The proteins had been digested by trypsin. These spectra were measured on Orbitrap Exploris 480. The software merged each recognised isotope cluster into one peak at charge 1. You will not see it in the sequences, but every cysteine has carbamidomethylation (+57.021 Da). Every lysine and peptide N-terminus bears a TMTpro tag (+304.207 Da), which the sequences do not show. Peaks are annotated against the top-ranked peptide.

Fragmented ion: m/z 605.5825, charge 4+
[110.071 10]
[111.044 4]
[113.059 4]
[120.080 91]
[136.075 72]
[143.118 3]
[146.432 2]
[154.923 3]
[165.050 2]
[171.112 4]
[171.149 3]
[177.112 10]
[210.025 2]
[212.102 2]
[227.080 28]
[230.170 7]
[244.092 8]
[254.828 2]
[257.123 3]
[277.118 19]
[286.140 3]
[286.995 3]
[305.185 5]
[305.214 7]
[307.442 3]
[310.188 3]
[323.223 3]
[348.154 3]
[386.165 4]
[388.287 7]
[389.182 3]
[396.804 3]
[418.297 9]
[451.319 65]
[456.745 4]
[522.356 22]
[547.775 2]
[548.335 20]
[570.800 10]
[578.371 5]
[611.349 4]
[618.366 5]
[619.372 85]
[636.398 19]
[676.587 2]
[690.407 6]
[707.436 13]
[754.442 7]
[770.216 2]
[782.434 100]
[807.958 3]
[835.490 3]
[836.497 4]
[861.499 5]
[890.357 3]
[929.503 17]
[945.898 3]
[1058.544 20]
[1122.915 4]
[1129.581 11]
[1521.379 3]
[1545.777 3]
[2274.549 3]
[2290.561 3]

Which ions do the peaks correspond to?
* 451.319 = y1 +K
* 522.356 = y2 +A
* 636.398 = y3 +N
* 707.436 = y4 +A
* 835.490 = y6 +GA
* 548.335 = b3 +ATA
* 619.372 = b4 +A
* 782.434 = b5 +Y
* 929.503 = b6 +F
* 1058.544 = b7 +E
* 1129.581 = b8 +A
* 310.188 = y3-NH3²⁺
* 690.407 = y4-NH3
* 754.442 = a5
* 143.118 = int AV-CO
* 171.112 = int AV
* 244.092 = int DAG
* 257.123 = int AAN
* 277.118 = int FE
* 286.140 = int VAD
* 348.154 = int FEA
* 120.080 = immonium F
* 136.075 = immonium Y
* 305.214 = tag ion

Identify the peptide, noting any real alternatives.
ATAAYFEAVVADAGAANAK
Assignment confidence: 99%

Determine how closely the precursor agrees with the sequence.
The calculated m/z comes out at 605.5833, for an error of -1.3 ppm.

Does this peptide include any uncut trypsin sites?
Zero.

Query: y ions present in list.
y1, y2, y3, y4 and y6.

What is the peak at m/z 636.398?
The peak at m/z 636.398 is y3: the last 3 residues (NAK), charge 1+.